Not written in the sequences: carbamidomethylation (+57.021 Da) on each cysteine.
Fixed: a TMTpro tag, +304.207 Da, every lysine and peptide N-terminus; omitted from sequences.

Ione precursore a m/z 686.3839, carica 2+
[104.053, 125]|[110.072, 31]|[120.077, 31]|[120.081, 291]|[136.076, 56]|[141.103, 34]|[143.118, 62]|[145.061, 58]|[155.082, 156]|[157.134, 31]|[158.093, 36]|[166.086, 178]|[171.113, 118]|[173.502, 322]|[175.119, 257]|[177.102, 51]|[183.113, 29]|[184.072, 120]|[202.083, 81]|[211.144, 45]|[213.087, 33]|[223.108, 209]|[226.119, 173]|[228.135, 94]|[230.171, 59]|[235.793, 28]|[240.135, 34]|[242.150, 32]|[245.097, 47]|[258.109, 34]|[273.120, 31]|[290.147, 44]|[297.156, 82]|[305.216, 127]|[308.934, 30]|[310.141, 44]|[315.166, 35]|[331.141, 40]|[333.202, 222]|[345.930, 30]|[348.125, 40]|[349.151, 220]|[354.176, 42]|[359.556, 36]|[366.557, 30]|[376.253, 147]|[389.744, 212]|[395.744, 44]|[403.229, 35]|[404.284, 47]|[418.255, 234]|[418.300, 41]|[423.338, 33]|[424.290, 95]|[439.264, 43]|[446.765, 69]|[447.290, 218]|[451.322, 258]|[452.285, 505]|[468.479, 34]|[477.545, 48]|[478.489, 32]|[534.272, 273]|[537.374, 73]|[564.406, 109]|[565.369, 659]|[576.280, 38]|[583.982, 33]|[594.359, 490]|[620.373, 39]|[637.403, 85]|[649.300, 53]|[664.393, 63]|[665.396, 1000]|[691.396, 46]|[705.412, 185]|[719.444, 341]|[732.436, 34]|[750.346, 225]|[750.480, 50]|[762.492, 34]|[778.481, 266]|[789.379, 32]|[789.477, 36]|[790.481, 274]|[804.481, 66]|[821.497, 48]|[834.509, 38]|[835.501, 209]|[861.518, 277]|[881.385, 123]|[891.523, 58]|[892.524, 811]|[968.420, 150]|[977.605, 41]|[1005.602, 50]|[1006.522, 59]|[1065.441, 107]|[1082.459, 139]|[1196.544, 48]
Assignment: AAFALGGLGSGF (99%)
PTMs: only the fixed ones; Molecular formula: C58[13C]7H99N13[15N]2O17; Calculated mass: 1370.7519 Da; Precursor mass error: +1.0 ppm; Share of listed intensity explained: 38%; Backbone bonds with an ion: 11 of 11; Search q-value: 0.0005; Taxon: Mus musculus; Observed mass: 1370.753 Da
Peak identities:
- 665.396: b4
- 892.524: b7
- 594.359: b3
- 120.081: imm F
- 778.481: b5
- 349.151: y4-18
- 447.290: b2
- 223.108: y2
- 835.501: b6
- 166.086: y1
- 376.253: b1
- 305.216: tag ion
- 184.072: internal-GSG-18
- 228.135: internal-LGG
- 637.403: a4
- 202.083: internal-GSG
- 1005.602: b8
- 750.480: a5
- 310.141: y3
- 576.280: y7-18
- 315.166: internal-GLGS
- 242.150: internal-ALG

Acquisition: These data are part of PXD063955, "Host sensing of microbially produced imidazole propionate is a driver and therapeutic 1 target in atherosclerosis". Taxonomy: Mus musculus. Digestion enzyme: trypsin. MS instrument: Orbitrap Fusion | fragmentation: HCD.